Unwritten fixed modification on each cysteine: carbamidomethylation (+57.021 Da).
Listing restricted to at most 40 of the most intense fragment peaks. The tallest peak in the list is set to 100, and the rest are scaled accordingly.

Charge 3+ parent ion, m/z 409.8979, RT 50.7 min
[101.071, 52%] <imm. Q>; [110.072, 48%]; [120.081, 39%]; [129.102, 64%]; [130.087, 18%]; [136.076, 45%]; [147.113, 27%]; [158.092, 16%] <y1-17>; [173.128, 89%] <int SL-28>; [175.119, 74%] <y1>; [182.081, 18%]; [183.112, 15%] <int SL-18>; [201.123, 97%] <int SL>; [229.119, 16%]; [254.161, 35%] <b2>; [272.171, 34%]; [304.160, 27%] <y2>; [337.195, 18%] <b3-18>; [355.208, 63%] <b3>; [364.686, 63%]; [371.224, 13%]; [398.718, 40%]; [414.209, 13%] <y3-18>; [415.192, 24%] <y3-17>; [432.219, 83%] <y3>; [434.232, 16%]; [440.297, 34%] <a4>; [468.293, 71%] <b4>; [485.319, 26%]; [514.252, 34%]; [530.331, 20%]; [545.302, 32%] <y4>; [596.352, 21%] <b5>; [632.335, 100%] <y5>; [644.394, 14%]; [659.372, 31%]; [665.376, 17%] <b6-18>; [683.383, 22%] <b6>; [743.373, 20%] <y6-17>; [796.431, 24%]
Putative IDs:
#1 RPTLQSLQER (prob. 99%)
Formula: C51H90N18O17
Calculated monoisotopic mass: 1226.6731 Da
Precursor error: -1.0 ppm
Explained intensity: 61%
Bonds covered: 8 of 9
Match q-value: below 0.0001
Source protein: ArhGAP9 (Arhgap9, Q1HDU4)
Position in protein: 421-430
Residues the ladder does not order: R1-P2

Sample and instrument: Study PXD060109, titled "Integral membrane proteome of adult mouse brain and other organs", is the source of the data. Sample source (organism): Mus musculus. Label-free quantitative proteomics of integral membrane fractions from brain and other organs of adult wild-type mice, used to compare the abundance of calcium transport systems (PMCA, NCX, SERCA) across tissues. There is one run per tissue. Recorded for this sample: genotype: wild type; material: spleen; extract: integral membrane fraction (carbonate-extracted); time: adult. Protease used: trypsin.